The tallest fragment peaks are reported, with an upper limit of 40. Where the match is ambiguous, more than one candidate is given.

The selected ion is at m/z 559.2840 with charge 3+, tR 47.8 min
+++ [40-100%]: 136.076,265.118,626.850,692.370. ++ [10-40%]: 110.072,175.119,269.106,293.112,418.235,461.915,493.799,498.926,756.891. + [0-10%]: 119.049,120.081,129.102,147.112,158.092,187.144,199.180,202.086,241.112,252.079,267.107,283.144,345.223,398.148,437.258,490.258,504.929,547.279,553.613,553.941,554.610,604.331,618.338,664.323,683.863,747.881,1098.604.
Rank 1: YEMHELLRQMGIR - 0.99
Monoisotopic mass: 1674.8334 Da
Mass error: -1.9 ppm
Explained intensity: 87%
Cleavages seen: 7 of 12
Protein: Protein Z-dependent protease inhibitor (SERPINA10, Q9UK55)
Protein positions: 346-358
Precursor neutral mass: 1674.830 Da
Peak annotations:
692.37 → y11²⁺
136.08 → imm. Y
626.85 → y10²⁺
265.12 → a2
756.89 → y12²⁺
293.11 → b2
418.24 → y10³⁺
461.92 → y11³⁺
175.12 → y1
493.80 → y8²⁺
110.07 → imm. H
269.11 → internal-MH
553.61 → parent-NH3³⁺
618.34 → y10-NH3²⁺
747.88 → y12-H2O²⁺
683.86 → y11-NH3²⁺
158.09 → y1-NH3
504.93 → y12³⁺
437.26 → y7²⁺
398.15 → internal-EMH
241.11 → internal-MH-CO
345.22 → y3
1098.60 → y9-NH3
267.11 → internal-HE

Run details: The origin of the sample is Homo sapiens. The digesting enzyme was trypsin. Fragmentation mode: HCD.